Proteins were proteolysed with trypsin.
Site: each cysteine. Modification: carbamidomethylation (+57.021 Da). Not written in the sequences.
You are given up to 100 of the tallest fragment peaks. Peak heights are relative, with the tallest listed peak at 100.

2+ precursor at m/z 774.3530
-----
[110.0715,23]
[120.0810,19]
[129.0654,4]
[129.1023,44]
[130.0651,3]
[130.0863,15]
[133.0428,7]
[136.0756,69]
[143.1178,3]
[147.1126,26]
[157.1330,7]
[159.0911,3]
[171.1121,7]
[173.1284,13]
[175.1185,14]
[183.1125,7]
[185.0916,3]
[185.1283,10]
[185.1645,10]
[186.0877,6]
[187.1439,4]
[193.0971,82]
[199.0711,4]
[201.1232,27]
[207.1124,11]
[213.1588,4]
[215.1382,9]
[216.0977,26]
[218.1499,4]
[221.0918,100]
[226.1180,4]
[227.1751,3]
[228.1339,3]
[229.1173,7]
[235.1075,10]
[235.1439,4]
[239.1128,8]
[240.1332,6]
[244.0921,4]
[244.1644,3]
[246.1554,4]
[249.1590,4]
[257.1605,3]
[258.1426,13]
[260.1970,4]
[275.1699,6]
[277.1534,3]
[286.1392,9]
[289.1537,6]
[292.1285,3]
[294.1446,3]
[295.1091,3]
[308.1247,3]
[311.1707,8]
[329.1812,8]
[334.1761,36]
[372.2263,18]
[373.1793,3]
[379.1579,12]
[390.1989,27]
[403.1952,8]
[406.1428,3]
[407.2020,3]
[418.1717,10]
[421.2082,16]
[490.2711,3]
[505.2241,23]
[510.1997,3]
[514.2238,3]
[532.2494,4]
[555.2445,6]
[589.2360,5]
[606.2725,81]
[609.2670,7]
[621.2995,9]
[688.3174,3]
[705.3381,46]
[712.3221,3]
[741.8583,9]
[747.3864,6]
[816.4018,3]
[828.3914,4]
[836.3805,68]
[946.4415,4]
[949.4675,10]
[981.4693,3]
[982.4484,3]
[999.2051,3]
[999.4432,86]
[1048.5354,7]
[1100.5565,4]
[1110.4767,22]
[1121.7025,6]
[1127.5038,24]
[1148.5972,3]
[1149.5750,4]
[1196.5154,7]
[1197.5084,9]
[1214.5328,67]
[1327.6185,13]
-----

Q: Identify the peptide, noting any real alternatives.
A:
  GYLSQYMVTDNEK | almost certain

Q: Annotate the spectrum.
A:
- 147.11: y1 +K
- 390.20: y3 +NE
- 505.22: y4 +D
- 606.27: y5 +T
- 705.34: y6 +V
- 836.38: y7 +M
- 999.44: y8 +Y
- 1127.50: y9 +Q
- 1214.53: y10 +S
- 1327.62: y11 +L
- 221.09: b2 +GY
- 334.18: b3 +L
- 421.21: b4 +S
- 712.32: b6 +QY
- 129.10: y1-H2O
- 130.09: y1-NH3
- 258.14: y2-H2O
- 688.32: y6-NH3
- 1110.48: y9-NH3
- 555.24: y9-H2O(2+)
- 1196.52: y10-H2O
- 1197.51: y10-NH3
- 403.20: b4-H2O
- 193.10: a2
- 173.13: LS-CO internal
- 183.11: LS-H2O internal
- 201.12: LS internal
- 216.10: SQ internal
- 244.09: NE internal
- 249.16: YL-CO internal
- 277.15: YL internal
- 292.13: QY internal
- 295.11: YM internal
- 311.17: LSQ-H2O internal
- 329.18: LSQ internal
- 379.16: SQY internal
- 510.20: SQYM internal
- 136.08: imm Y